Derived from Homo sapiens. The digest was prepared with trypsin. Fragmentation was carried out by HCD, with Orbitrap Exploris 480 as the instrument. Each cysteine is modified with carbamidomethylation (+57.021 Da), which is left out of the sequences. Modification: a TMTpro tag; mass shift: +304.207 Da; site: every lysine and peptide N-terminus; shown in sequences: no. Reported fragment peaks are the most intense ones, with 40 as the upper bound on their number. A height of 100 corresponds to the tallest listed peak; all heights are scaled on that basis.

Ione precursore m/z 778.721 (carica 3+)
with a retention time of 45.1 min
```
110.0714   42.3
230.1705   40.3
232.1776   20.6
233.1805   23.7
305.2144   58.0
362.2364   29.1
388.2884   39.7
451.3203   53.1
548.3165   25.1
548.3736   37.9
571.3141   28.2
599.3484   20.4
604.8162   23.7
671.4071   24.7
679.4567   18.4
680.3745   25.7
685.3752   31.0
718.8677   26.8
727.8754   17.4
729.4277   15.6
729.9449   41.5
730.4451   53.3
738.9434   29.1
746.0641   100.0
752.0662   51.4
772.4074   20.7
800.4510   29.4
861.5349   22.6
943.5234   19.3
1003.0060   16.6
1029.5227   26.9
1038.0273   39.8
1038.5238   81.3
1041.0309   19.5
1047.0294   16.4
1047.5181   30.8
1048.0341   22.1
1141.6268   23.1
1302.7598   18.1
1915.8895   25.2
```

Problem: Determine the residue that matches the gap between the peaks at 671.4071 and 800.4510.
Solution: The observed gap, 129.0439, agrees with the residue mass of glutamate (E), 129.0426.

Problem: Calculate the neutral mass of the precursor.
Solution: With 1.00728 as the proton mass, (m/z − 1.00728) × 3 = 2333.141 Da.

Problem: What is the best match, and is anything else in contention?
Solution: GWHSPGRGS[Phospho]LDEGYK
Est. probability: 85%
Other possibilities: GWHS[Phospho]PGRGSLDEGYK (15%)
Positional isomers that this scan does not fully resolve.

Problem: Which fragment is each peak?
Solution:
* 451.3203 = y1 +K
* 671.4071 = y3 +GY
* 800.4510 = y4 +E
* 362.2364 = b1 +G
* 548.3165 = b2 +W
* 685.3752 = b3 +H
* 772.4074 = b4 +S
* 604.8162 = b9-98(2+)
* 718.8677 = b11-98(2+)
* 746.0641 = precursor-98(3+)
* 110.0714 = imm H
* 305.2144 = intact tag

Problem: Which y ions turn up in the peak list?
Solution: y1, y3 and y4.